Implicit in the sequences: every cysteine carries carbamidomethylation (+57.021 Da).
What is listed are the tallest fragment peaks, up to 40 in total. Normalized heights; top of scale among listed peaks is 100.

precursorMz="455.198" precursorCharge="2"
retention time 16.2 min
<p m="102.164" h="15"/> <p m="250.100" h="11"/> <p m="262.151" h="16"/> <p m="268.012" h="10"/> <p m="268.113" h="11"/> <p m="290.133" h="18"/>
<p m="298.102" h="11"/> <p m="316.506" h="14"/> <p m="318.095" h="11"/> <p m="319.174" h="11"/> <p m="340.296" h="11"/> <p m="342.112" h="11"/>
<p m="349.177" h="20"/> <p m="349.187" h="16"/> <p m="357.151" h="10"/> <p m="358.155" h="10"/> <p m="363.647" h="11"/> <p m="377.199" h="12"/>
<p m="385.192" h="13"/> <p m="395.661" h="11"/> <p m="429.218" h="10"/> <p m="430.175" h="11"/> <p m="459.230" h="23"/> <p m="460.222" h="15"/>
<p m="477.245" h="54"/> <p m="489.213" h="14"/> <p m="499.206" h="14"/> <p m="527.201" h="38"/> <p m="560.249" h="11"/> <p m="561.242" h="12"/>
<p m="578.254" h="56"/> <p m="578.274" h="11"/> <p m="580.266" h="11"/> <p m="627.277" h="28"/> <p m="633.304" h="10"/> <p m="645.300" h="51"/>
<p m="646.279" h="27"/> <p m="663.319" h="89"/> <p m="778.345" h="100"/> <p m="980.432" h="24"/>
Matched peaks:
- y(2), 262.151
- y(3), 349.187
- internal-DWQ, 430.175
- y(4)-H2O, 459.230
- y(4)-NH3, 460.222
- y(4), 477.245
- internal-WQSS, 489.213
- y(5)-H2O, 645.300
- y(5), 663.319
- y(6), 778.345
Rank 1: MDWQSSR
Reliability: very high, 98%
Close rivals: none close
Mods: none
Calculated monoisotopic mass: 908.3811 Da
Matched intensity: 45%
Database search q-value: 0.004
Source protein: C-type lectin domain containing 1 (LOC115176405, A0A673W9I2)
Residues: 119-125
Observed mass: 908.381 Da
Residues whose order the peaks leave open: S6-R7

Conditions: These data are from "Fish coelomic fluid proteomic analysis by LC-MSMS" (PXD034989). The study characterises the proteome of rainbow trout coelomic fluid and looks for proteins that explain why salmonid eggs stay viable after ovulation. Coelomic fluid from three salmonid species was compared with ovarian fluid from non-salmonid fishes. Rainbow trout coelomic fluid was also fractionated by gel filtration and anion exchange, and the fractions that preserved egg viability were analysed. Digestion enzyme: trypsin. Source instrument: timsTOF Pro.